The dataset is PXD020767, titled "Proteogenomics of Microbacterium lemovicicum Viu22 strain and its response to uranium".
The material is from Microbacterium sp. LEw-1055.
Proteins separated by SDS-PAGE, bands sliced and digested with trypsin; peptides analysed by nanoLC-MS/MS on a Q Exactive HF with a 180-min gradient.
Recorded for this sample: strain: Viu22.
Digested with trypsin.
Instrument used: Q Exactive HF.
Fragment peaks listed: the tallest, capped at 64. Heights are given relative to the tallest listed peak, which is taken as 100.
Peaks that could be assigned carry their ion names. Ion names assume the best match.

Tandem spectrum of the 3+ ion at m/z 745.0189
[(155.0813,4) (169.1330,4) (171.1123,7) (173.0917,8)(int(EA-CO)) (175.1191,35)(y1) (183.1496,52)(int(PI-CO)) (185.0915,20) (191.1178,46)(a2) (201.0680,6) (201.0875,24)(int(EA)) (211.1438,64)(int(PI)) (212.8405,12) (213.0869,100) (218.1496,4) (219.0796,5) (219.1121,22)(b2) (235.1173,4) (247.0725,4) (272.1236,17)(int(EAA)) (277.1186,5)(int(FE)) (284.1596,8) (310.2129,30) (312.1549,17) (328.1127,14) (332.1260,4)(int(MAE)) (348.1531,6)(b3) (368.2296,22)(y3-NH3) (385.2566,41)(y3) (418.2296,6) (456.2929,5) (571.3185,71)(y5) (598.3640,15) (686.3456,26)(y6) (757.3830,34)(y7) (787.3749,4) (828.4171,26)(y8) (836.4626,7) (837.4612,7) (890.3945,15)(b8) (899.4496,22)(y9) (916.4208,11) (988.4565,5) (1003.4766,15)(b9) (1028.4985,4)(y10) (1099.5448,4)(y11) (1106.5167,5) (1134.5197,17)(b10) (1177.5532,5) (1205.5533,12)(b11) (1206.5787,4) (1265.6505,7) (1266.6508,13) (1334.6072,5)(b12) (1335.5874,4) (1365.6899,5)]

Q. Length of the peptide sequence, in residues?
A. 21 residues.

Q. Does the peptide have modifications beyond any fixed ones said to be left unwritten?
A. None to report.

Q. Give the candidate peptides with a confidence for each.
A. AFEAAERDLMAEAAADGEPIR - 0.90

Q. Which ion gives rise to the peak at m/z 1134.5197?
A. mz=1134.5197; ion=b10; description=the first 10 residues (AFEAAERDLM), charge 1+

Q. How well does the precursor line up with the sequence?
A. We calculate m/z 745.0233, so the error is -5.9 ppm.

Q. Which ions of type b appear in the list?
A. b2, b3, b8, b9, b10, b11 and b12.

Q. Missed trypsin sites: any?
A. 1 left uncut: after R7.